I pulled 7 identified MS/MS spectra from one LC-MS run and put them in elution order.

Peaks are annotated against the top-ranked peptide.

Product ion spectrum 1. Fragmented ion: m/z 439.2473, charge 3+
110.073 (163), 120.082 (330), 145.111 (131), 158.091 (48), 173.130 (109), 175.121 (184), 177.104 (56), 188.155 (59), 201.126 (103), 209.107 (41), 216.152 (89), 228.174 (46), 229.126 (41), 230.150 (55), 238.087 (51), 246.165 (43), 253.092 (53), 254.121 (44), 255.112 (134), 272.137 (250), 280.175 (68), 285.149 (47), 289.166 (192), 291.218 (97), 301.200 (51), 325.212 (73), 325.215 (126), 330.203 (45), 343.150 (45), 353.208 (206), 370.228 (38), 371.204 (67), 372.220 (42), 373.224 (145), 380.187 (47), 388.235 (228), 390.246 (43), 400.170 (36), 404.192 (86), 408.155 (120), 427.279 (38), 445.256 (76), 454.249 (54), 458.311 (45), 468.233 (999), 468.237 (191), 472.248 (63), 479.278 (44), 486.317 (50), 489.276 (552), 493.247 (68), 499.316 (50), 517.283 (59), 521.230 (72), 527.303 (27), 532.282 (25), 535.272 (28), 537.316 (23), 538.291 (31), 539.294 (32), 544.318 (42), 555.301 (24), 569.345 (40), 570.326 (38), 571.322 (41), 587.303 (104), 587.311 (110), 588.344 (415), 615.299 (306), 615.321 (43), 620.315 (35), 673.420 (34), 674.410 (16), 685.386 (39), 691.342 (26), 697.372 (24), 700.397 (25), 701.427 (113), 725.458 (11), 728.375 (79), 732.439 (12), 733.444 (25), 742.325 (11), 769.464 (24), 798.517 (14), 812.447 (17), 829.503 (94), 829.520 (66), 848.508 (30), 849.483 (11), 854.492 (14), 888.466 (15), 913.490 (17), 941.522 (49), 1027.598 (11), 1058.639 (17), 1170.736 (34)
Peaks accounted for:
y1 +R	175.121
y2 +N	289.166
y3 +V	388.235
y4 +T	489.276
y5 +V	588.344
y6 +L	701.427
y7 +F	848.508
b2 +(+144.10)-AH	353.208
b2++	177.104
b3 +D	468.233
b4 +F	615.299
b5 +L	728.375
y1-NH3	158.091
y2-NH3	272.137
y3-NH3	371.204
y4-NH3	472.248
y5-H2O	570.326
y5-NH3	571.322
a1	188.155
a2	325.212
a4	587.303
HD internal	253.092
imm. H	110.073
imm. F	120.082
whole tag	145.111
Leading candidate: (+144.10)-AHDFLVTVNR, probability 99%
Protein: Large ribosomal subunit protein bL32 (rpmF, B5EJC7)
Residues: 18-27
Taxon: Acidithiobacillus ferrooxidans

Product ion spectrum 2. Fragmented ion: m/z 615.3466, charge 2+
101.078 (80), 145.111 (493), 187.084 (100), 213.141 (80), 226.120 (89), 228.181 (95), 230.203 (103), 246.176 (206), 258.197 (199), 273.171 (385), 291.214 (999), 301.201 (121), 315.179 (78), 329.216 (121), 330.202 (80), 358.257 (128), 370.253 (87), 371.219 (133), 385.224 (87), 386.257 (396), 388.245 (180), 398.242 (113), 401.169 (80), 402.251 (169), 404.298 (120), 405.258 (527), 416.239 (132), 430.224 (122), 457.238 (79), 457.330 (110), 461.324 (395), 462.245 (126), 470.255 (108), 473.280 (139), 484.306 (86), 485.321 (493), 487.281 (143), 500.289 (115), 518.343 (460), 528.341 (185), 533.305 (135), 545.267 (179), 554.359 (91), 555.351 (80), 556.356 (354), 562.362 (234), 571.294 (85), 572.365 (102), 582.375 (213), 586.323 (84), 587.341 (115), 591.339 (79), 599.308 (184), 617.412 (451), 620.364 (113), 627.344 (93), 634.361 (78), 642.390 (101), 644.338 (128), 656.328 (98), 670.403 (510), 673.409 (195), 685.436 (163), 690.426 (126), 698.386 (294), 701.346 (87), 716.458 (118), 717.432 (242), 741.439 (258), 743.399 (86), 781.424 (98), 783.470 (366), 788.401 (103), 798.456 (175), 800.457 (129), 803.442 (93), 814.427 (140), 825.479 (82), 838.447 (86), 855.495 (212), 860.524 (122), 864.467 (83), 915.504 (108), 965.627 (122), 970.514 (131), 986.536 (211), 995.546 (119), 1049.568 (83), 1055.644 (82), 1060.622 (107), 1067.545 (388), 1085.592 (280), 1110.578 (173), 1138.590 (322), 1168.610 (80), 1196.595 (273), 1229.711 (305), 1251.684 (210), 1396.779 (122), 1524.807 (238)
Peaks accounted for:
y6	685.436
y7 +D	800.457
y8 +D	915.504
y9 +A	986.536
b4	545.267
b5 +V	644.338
b6 +V	743.399
b7 +A	814.427
a3	402.251
whole tag	145.111
Leading candidate: (+144.10)-VADDVVAQLR, probability 90%
Protein: DNA polymerase III subunit alpha (DN052_01095, A0A2W1K803)
Residues: 1103-1112
Taxon: Acidithiobacillus ferrooxidans

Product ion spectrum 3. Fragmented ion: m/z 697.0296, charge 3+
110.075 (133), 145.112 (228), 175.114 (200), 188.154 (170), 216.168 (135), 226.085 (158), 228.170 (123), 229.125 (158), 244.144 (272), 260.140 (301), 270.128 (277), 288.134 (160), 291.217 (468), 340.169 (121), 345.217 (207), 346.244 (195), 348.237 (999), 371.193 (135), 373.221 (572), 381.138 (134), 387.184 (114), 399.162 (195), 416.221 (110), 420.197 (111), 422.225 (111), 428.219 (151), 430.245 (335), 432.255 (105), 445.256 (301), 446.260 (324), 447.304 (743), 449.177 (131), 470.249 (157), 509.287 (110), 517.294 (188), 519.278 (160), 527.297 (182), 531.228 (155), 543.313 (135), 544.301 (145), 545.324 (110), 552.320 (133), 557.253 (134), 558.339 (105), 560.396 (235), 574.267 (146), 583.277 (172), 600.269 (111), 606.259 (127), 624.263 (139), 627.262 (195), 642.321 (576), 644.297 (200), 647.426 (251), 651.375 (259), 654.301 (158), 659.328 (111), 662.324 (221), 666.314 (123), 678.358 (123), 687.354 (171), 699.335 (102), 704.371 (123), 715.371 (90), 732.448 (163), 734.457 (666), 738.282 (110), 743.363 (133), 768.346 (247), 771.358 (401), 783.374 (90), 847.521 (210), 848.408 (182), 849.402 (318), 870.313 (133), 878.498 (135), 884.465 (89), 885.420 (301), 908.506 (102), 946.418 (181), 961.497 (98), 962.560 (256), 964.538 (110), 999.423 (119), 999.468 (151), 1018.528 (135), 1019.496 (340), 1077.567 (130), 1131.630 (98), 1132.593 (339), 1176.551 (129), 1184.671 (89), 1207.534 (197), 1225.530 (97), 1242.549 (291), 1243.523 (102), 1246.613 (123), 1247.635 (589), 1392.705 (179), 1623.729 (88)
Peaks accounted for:
y1 +K(+144.10)	291.217
y2 +G	348.237
y3 +V	447.304
y4 +L	560.396
y5 +S	647.426
y6 +S	734.457
y7 +I	847.521
y8 +D	962.560
b2 +(+144.10)-VE	373.221
b4 +PG	527.297
b5 +D	642.321
b6 +E	771.358
b7 +N	885.420
b8 +N	999.468
b10 +QD	1242.549
y12-H2O++	715.371
b4-H2O	509.287
b10-NH3	1225.530
Leading candidate: (+144.10)-VEPGDENNQDISSLVGK(+144.10), probability 99%

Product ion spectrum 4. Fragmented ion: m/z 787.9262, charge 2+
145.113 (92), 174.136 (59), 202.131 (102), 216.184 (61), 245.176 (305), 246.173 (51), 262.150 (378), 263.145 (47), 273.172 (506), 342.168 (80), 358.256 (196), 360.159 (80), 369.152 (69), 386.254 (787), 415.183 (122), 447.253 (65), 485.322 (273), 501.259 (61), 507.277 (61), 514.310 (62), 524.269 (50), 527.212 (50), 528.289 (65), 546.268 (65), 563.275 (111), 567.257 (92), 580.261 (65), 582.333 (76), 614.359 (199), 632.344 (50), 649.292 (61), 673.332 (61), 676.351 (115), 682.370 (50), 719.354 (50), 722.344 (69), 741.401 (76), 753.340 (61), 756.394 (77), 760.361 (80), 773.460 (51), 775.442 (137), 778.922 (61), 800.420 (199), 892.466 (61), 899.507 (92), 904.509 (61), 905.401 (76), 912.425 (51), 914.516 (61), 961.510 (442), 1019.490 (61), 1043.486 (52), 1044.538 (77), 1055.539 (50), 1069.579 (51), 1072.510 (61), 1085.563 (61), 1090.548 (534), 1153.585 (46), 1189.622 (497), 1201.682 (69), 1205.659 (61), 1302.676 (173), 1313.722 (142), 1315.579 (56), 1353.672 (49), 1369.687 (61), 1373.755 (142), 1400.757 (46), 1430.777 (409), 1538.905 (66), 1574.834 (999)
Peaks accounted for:
y2 +SR	262.150
y5 +SVD	563.275
y6 +I	676.351
y7 +V	775.442
y9 +GE	961.510
y10 +E	1090.548
y11 +V	1189.622
y12 +L	1302.676
b1 +(+144.10)-G	202.131
b2 +A	273.172
b3 +L	386.254
b4 +V	485.322
b5 +E	614.359
b7 +GE	800.420
b8 +V	899.507
b12	1313.722
b13 +S	1400.757
y10-H2O	1072.510
a1	174.136
a2	245.176
a3	358.256
prec-H2O++	778.922
VEGE internal	415.183
Leading candidate: (+144.10)-GALVEGEVISVDSR, probability 99%
Protein: 30S ribosomal protein S1 (DN052_02460, A0A2W1K5E4)
Residues: 460-473
Taxon: Acidithiobacillus ferrooxidans

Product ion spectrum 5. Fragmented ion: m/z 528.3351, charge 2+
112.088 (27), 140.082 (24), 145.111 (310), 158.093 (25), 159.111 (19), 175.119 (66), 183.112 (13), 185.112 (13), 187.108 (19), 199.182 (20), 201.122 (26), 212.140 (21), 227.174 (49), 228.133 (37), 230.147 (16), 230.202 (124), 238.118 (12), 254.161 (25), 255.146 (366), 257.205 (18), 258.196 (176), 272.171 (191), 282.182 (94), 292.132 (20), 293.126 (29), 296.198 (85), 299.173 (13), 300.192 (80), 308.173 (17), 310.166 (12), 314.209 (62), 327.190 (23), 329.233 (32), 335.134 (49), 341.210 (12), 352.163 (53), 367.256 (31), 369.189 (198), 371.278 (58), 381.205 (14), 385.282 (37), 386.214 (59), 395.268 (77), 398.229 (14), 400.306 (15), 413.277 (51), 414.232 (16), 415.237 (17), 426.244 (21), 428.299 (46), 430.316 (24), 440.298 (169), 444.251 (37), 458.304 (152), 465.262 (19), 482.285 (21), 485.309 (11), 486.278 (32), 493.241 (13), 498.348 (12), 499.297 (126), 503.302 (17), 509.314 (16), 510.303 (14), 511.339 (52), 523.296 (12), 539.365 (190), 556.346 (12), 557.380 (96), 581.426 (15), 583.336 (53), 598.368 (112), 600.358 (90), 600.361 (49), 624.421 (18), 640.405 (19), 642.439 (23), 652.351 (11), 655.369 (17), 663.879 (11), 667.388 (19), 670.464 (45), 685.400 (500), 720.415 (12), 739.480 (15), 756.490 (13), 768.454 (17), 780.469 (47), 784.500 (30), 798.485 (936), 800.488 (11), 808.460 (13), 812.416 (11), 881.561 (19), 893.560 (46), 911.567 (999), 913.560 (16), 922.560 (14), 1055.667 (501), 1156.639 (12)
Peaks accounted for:
y1 +R	175.119
y2 +P	272.171
y3 +N	386.214
y4 +I	499.297
y5 +V	598.368
y6 +S	685.400
y7 +L	798.485
b1 +(+144.10)-I	258.196
b2 +L	371.278
b3 +S	458.304
b4 +V	557.380
b5 +I	670.464
b6 +N	784.500
b7 +P	881.561
y1-NH3	158.093
y2-H2O	254.161
y2-NH3	255.146
y3-NH3	369.189
y6-H2O	667.388
y7-H2O	780.469
b3-H2O	440.298
b4-H2O	539.365
a1	230.202
a3	430.316
prec	1055.667
SV-CO internal	159.111
LS-H2O internal	183.112
SV internal	187.108
LS internal	201.122
IN internal	228.133
LSV-H2O internal	282.182
LSV internal	300.192
LSVI internal	413.277
SVIN internal	414.232
imm. R-NH3	112.088
Leading candidate: (+144.10)-ILSVINPR, probability 99%
Protein: Phosphoketolase (DN052_07850, A0A2W1K3I8)
Residues: 636-643
Taxon: Acidithiobacillus ferrooxidans
Probable co-eluting peptide: (+144.10)-IAVTLLNDPATRR (3+), giving b2 329.233, b3 428.299, y4 503.302, y5 600.358, y10 1156.639

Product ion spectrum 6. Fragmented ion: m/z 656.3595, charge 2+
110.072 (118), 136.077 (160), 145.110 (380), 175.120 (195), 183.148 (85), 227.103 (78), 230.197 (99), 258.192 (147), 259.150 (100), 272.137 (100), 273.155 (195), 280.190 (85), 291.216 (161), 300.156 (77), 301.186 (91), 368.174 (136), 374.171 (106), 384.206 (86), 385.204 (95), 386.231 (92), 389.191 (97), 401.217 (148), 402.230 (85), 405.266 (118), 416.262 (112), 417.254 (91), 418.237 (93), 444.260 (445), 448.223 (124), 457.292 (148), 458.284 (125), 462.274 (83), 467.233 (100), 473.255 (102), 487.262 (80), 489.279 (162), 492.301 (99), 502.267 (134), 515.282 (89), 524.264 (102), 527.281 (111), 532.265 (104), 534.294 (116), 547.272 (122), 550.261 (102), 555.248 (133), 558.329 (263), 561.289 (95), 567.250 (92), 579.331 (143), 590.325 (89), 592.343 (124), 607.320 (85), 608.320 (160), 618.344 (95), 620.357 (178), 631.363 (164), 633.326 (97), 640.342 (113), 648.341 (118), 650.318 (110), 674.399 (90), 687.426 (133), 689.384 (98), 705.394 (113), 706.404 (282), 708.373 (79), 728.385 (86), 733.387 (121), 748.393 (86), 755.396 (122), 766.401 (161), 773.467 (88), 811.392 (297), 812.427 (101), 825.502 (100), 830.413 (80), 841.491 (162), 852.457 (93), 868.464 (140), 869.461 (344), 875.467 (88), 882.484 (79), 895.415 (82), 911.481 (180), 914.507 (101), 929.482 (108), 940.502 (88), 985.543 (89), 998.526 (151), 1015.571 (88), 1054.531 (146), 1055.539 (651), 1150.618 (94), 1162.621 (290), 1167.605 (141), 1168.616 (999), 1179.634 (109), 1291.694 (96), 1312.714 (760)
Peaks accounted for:
y1 +R	175.120
y5	558.329
y6 +F	705.394
y7 +Y	868.464
y9 +GE	1054.531
b1 +(+144.10)-L	258.192
b3 +GE	444.260
b4 +Y	607.320
y2-NH3	272.137
a1	230.197
a3	416.262
imm. Y	136.077
whole tag	145.110
Leading candidate: (+144.10)-LGEYFGVINR, probability 90%
Protein: Class I SAM-dependent methyltransferase (DN052_10930, A0A2W1K397)
Residues: 255-264
Taxon: Acidithiobacillus ferrooxidans

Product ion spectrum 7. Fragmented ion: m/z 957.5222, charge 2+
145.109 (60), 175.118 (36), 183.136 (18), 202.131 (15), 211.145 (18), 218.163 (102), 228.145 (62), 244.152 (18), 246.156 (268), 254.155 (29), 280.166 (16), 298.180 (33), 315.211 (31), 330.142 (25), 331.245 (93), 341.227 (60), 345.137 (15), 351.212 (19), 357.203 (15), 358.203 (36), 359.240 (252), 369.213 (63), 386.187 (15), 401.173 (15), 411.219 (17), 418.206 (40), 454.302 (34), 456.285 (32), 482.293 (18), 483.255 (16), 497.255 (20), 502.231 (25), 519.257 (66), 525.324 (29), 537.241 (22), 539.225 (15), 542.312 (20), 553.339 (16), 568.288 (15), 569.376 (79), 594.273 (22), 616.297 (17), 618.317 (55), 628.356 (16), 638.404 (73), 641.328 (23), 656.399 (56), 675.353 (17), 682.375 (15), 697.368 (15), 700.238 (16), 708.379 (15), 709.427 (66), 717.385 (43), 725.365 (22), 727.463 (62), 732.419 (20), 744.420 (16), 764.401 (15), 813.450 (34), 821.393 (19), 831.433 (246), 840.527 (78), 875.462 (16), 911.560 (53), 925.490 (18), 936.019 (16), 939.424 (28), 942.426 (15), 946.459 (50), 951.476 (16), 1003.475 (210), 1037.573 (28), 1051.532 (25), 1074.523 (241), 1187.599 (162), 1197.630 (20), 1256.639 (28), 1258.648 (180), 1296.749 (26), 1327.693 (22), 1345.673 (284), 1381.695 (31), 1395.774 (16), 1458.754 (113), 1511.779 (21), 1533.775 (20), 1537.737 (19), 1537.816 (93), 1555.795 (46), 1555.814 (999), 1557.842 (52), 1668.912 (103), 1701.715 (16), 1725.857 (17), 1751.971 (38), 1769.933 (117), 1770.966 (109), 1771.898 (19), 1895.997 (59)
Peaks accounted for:
y1 +R	175.118
y4 +AGD	418.206
y5 +T	519.257
y6 +V	618.317
y7 +V	717.385
y8 +N	831.433
y9 +D	946.459
y10 +G	1003.475
y11 +A	1074.523
y12 +L	1187.599
y13 +A	1258.648
y14 +S	1345.673
y15 +L	1458.754
y16 +P	1555.814
y17 +I	1668.912
b1 +(+144.10)-T	246.156
b2 +I	359.240
b3 +P	456.285
b4 +L	569.376
b5 +S	656.399
b7 +AL	840.527
b8 +A	911.560
b12	1296.749
b13 +V	1395.774
y3-NH3	330.142
y4-NH3	401.173
y5-NH3	502.231
y16-H2O	1537.816
b2-H2O	341.227
b5-H2O	638.404
b6-H2O	709.427
a1	218.163
a2	331.245
IP internal	211.145
TAGD internal	345.137
PLSA internal	369.213
PLSAL internal	482.293
whole tag	145.109
Leading candidate: (+144.10)-TIPLSALAGDNVVTAGDR, probability 99%

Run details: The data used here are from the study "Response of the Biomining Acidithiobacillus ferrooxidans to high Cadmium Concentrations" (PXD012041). Biological source: Acidithiobacillus ferrooxidans ATCC 53993. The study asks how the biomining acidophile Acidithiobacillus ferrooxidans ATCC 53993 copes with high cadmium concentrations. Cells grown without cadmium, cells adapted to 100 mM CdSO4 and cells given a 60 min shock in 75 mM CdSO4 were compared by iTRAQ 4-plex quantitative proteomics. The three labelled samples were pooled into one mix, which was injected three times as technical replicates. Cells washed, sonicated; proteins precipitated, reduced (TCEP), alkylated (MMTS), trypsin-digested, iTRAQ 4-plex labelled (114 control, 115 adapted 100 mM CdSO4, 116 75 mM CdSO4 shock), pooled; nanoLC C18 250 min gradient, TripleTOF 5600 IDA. The sample: strain: ATCC 53993; material: cells; itraq mix: control (114), adapted to 100 mM CdSO4 (115), 60 min shock in 75 mM CdSO4 (116). Enzymatic digestion was performed using trypsin. Measured on TripleTOF 5600.